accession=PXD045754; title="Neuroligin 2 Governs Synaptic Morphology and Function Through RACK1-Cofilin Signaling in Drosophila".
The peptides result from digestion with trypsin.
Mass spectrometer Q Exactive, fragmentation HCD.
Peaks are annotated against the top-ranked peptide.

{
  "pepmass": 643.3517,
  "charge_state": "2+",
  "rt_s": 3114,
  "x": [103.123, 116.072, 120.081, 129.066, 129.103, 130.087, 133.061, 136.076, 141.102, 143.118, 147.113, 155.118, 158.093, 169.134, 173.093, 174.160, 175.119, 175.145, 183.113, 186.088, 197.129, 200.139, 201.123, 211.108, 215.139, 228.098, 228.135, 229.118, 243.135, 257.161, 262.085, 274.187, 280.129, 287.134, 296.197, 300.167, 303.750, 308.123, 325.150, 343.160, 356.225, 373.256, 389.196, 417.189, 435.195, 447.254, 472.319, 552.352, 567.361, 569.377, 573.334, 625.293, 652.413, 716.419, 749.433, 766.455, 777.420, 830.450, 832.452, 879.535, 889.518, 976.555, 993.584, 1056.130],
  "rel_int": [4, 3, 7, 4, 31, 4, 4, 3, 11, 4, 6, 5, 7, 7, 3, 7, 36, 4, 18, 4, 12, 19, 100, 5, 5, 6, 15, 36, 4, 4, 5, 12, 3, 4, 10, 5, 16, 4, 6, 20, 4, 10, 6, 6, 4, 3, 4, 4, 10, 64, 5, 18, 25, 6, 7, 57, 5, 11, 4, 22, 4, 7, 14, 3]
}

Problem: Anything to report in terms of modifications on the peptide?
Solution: Yes, as follows: oxidation on M6.

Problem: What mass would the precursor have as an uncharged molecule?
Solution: 1284.689 Da, where the mass equals 2 times (m/z − 1.00728).

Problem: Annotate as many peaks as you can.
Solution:
175.119,y1 +R
274.187,y2 +V
373.256,y3 +V
472.319,y4 +V
569.377,y5 +P
716.419,y6 +M[Oxidation]
830.450,y7 +N
229.118,b2 +DL
343.160,b3 +N
158.093,y1-NH3
257.161,y2-NH3
356.225,y3-NH3
552.352,y5-NH3
652.413,y6-CH4SO
766.455,y7-CH4SO
879.535,y8-CH4SO
993.584,y9-CH4SO
211.108,b2-H2O
325.150,b3-H2O
201.123,a2
169.134,PV-CO internal
197.129,PV internal
200.139,LN-CO internal
228.135,LN internal
262.085,NM[Oxidation] internal
296.197,PVV internal

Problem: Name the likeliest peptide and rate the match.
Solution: DLNLNM[Oxidation]PVVVR
Match probability: 99%

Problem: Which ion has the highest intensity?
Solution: It is a2 at m/z 201.123: the first 2 residues (DL), charge 1+, minus CO.

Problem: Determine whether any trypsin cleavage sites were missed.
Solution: The peptide contains none.